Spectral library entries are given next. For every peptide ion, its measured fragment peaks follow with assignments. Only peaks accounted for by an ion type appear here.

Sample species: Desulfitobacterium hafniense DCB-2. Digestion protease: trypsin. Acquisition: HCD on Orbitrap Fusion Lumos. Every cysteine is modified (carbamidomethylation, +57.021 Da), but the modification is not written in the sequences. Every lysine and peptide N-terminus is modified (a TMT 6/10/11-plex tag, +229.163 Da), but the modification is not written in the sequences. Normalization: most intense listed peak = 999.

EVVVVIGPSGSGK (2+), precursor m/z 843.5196
	171.15 (39) int(VV-CO)
	199.14 (73) int(VV)
	230.17 (751) cleaved tag
	298.21 (61) int(VVV)
	331.22 (229) a1
	359.21 (603) b1
	376.28 (115) y1
	430.29 (223) a2
	433.30 (154) y2
	458.28 (681) b2
	520.33 (67) y3
	529.36 (98) a3
	557.35 (999) b3
	577.35 (104) y4
	628.43 (99) a4
	656.42 (798) b4
	664.39 (78) y5
	727.49 (58) a5
	743.43 (26) y6-H2O
	755.49 (409) b5
	761.44 (325) y6
	800.45 (48) y7-H2O
	818.46 (732) y7
	868.57 (115) b6
	913.53 (22) y8-H2O
	925.60 (30) b7
	931.54 (368) y8
	1030.61 (191) y9
	1129.68 (88) y10
	1228.75 (56) y11
Confidence in the match: near certain, 99%